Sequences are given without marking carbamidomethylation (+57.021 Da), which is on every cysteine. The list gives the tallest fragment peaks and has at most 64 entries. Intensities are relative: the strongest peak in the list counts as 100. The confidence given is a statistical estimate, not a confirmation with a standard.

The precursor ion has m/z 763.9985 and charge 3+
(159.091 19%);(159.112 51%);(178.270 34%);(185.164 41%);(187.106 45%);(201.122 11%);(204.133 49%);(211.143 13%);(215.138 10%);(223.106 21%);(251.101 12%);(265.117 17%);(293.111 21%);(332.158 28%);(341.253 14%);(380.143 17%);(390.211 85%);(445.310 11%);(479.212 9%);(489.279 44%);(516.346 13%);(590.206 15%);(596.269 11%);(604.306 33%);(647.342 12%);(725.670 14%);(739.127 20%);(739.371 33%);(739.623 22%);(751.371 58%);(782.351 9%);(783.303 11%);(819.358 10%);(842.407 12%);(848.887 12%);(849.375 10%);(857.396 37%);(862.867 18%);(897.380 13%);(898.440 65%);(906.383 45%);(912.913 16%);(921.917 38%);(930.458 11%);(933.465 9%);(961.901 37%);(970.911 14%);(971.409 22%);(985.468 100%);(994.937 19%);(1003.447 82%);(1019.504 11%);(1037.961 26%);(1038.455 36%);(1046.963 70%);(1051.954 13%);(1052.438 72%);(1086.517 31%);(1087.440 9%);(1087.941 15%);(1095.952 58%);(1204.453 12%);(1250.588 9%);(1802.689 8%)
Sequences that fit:
* VSYESSRS[Phospho]NNTSFFDVWGK, likely
* VSYESS[Phospho]RSNNTSFFDVWGK, long shot
Same sequence; the site is what is uncertain.
Interpreted peaks, taking the likeliest candidate: imm. W = 159.091; a(2) = 159.112; b(2) = 187.106; y(2) = 204.133; internal SY-CO = 223.106; internal SY = 251.101; internal YE-CO = 265.117; internal YE = 293.111; b(3)-H2O = 332.158; internal SYE = 380.143; y(3) = 390.211; b(4) = 479.212; y(4) = 489.279; y(5) = 604.306; y(6) = 751.371; y(13)²⁺ = 819.358; y(15)-H3PO4²⁺ = 857.396; y(14)²⁺ = 862.867; y(15)-H2O²⁺ = 897.380; y(7) = 898.440; y(15)²⁺ = 906.383; y(16)-H3PO4²⁺ = 921.917; y(16)-H2O²⁺ = 961.901; y(16)²⁺ = 970.911; y(16)²⁺ 13C = 971.409; y(8) = 985.468; b(17)-H3PO4²⁺ = 994.937; y(17)-H3PO4²⁺ = 1003.447; y(18)-H3PO4²⁺ = 1046.963; y(17)²⁺ = 1052.438; y(9) = 1086.517; y(18)-NH3²⁺ = 1087.440; y(18)-NH3²⁺ 13C = 1087.941; y(18)²⁺ = 1095.952; b(10) = 1204.453

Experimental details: Species in the dataset: Saccharomyces cerevisiae and Homo sapiens. Experimental condition: extract: phosphopeptides (Fe(III)-IMAC enrichment). The mass spectrometer was Orbitrap Fusion Lumos.